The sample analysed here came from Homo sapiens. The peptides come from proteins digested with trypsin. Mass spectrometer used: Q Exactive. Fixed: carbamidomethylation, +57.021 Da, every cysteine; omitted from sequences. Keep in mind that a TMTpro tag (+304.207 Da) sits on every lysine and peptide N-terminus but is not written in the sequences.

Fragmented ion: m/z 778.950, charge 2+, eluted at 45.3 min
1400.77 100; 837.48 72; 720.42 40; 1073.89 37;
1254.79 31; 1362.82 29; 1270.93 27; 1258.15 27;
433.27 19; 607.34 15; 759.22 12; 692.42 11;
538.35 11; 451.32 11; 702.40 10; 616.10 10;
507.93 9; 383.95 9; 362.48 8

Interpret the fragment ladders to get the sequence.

At charge 2+, a precursor m/z of 778.950 gives a neutral mass of 1555.885 Da.

y ions: C-terminus first, starting mass water plus a proton (19.018):
y1 451.32: +432.30 = K(+304.21)
y2 538.35: +87.03 = S
y? 837.48: +299.13 = a gap (residues unknown)
MH+ - last y ion: 719.41 = a gap (residues unknown)

b ladder from the N-terminus, baseline proton = 1.007:
b1 433.27: +432.26 = Q with the terminal +304.21
b3 607.34: +174.07 = tentatively S + S
b4 720.42: +113.08 = L/I

Result: Q(174.07 Da)L(299.13 Da)SK, incomplete where a mass is shown. L is written for L/I.

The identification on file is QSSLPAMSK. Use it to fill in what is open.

174.07: SS, 174.064 by calculation
299.13: PAM, 299.130 by calculation
Total: 1555.889 Da calculated, 1555.885 Da from the precursor.

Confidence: firm
Peaks accounted for: 837.48 -> y(5), 720.42 -> b(4), 433.27 -> b(1), 607.34 -> b(3), 692.42 -> a(4), 538.35 -> y(2), 451.32 -> y(1), 702.40 -> b(4)-H2O